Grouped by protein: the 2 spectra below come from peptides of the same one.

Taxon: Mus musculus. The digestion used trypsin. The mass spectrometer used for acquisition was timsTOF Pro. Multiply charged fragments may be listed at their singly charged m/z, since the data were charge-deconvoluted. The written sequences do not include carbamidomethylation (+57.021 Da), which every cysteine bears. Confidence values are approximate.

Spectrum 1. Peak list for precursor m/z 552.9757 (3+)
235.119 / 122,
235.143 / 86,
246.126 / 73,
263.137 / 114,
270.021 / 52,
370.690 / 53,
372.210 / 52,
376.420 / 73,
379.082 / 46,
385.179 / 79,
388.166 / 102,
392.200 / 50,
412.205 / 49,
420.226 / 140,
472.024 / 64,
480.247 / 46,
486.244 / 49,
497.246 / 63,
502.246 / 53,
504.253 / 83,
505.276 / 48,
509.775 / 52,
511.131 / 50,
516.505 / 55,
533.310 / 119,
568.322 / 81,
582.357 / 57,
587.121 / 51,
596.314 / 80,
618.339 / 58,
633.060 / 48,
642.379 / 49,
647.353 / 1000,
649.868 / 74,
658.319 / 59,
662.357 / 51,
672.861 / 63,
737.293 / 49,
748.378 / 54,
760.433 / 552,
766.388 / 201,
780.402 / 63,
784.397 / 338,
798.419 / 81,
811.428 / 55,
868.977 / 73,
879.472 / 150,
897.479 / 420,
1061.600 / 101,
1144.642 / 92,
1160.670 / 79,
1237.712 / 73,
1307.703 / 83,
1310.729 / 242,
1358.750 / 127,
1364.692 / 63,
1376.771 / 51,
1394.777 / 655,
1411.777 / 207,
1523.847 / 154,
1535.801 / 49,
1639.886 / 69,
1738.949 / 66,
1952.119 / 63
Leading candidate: VYPHVSTIINICLK [99%]
Fragment matches: 235.119 -> int(PH), 235.143 -> a2, 263.137 -> b2, 372.210 -> y6-NH3++, 388.166 -> int(NIC), 420.226 -> y3, 497.246 -> b4, 533.310 -> y4, 568.322 -> a5, 596.314 -> b5, 647.353 -> y5, 760.433 -> y6, 766.388 -> b7-H2O, 784.397 -> b7, 879.472 -> b8-H2O, 897.479 -> b8, 1061.600 -> y9, 1160.670 -> y10, 1376.771 -> y12-H2O, 1394.777 -> y12

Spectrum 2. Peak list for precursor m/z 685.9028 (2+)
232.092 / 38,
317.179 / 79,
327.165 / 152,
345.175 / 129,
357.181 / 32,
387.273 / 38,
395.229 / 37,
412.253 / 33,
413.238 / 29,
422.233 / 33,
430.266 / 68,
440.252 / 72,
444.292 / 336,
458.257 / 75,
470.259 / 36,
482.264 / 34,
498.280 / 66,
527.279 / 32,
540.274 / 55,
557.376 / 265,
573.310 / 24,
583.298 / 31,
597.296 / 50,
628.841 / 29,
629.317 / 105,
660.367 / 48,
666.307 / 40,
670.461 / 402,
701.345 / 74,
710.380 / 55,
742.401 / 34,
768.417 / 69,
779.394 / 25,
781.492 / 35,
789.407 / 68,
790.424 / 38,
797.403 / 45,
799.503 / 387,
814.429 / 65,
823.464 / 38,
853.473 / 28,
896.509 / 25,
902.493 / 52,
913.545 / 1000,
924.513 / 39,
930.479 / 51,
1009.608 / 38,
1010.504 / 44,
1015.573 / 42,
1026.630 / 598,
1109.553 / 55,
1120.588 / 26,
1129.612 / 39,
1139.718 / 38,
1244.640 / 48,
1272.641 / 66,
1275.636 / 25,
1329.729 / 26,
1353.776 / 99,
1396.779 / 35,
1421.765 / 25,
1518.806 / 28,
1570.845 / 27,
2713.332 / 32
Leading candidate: SGSILNELIGLVR [99%]
Fragment matches: 232.092 -> b3, 317.179 -> a4, 327.165 -> b4-H2O, 345.175 -> b4, 387.273 -> y3, 413.238 -> int(ELIG), 430.266 -> a5, 440.252 -> b5-H2O, 444.292 -> y4, 458.257 -> b5, 470.259 -> int(ILNE), 557.376 -> y5, 670.461 -> y6, 701.345 -> b7, 781.492 -> y7-H2O, 797.403 -> b8-NH3, 799.503 -> y7, 814.429 -> b8, 913.545 -> y8, 1009.608 -> y9-NH3, 1026.630 -> y9, 1139.718 -> y10

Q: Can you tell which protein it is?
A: Cullin-associated NEDD8-dissociated protein 1 (Cand1, Q6ZQ38).

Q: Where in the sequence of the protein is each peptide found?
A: VYPHVSTIINICLK (290-303), SGSILNELIGLVR (731-743).

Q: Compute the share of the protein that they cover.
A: Out of 1230 residues, 27; that is 2%.